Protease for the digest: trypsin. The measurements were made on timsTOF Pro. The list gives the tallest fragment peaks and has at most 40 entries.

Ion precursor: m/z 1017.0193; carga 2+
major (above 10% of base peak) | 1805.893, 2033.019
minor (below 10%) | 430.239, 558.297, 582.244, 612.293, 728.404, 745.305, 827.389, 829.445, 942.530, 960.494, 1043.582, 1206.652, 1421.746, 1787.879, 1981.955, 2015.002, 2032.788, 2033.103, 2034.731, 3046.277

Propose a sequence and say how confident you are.
NIPGETNTYTLTGLQPGTR, 99%

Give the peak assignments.
1805.893 y17, 2033.019 parent, 1787.879 y17-H2O, 829.445 y8, 558.297 y5, 728.404 y7, 430.239 y4, 1043.582 y10, 1206.652 y11, 827.389 b8, 942.530 y9, 612.293 b6, 1421.746 y13

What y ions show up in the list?
y4, y5, y7, y8, y9, y10, y11, y13 and y17.

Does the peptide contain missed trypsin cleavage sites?
Zero missed sites.

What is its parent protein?
Fibronectin (fn1b, A0A8C9ZX75, Sander lucioperca), residues 1926 to 1944.

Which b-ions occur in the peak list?
b6 and b8.